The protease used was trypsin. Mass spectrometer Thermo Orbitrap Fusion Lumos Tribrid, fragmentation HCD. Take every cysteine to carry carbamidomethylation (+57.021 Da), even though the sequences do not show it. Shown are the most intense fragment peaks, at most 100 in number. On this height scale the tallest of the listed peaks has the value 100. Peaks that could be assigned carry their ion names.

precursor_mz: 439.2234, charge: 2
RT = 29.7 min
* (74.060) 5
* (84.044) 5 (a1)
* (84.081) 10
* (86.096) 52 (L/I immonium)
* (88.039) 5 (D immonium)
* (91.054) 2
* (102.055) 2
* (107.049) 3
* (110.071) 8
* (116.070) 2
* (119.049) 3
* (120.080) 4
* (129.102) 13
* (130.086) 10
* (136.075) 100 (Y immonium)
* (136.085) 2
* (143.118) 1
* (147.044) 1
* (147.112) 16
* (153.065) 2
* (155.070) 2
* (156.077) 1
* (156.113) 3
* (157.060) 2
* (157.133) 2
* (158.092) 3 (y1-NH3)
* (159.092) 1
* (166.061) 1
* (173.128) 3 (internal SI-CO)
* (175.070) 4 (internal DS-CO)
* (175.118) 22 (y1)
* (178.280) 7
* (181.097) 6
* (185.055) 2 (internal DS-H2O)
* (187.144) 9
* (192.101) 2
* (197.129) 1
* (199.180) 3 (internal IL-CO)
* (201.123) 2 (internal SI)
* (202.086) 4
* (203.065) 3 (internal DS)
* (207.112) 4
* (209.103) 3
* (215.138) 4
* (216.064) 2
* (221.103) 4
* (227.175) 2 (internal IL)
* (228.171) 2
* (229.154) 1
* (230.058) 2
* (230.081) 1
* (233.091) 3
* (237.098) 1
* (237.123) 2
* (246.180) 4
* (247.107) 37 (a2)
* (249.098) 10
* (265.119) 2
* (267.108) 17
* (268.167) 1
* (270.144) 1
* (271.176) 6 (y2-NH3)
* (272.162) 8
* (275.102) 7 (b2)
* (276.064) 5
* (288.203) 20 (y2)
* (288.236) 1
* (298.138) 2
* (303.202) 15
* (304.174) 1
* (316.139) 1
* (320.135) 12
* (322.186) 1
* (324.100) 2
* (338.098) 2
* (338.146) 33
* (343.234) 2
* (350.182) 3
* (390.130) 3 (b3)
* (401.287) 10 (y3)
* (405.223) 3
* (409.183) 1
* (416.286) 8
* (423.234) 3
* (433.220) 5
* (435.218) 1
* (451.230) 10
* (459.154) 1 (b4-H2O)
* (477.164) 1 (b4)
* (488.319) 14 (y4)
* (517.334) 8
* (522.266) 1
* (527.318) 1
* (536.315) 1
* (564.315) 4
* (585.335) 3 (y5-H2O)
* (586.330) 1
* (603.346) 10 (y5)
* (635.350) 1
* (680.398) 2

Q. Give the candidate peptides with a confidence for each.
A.
* [-17.0265]-QYDSILR (firm)
Likely co-fragmented peptide: EHALLAYTLGVK/3 at m/z 438.92, with 147.112 y1, 246.180 y2, 267.108 b2, 303.202 y3, 338.146 b3, 416.286 y4, 451.230 b4, 517.334 y5, 564.315 b5, 635.350 b6, 680.398 y6